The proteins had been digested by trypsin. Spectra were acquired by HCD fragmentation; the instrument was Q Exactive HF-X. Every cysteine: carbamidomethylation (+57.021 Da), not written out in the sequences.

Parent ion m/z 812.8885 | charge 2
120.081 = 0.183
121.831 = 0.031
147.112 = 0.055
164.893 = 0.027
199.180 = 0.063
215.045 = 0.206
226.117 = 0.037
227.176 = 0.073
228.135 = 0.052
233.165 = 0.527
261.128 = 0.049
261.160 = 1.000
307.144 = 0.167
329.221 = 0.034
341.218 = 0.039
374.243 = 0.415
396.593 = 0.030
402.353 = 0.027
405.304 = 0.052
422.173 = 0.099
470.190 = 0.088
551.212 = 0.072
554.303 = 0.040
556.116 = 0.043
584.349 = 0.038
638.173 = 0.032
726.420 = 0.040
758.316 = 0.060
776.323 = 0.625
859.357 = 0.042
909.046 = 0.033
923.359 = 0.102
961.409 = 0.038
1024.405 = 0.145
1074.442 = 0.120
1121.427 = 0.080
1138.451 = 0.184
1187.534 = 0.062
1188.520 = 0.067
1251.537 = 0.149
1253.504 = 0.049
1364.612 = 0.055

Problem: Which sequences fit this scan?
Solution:
#1 IFLLNTM(+15.99)PQEDCK [0.99]

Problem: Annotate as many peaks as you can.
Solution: F immonium (120.081), y1 (147.112), internal LL-CO (199.180), internal PQ (226.117), internal LL (227.176), internal LN (228.135), a2 (233.165), b2 (261.160), y2 (307.144), internal LLN (341.218), b3 (374.243), y3 (422.173), internal PQED (470.190), y4 (551.212), b5-NH3 (584.349), y6-H2O (758.316), y6 (776.323), y7-CH4SO (859.357), y7 (923.359), y8 (1024.405), y9-NH3 (1121.427), y9 (1138.451), y10-CH4SO (1187.534), y10 (1251.537), y11 (1364.612)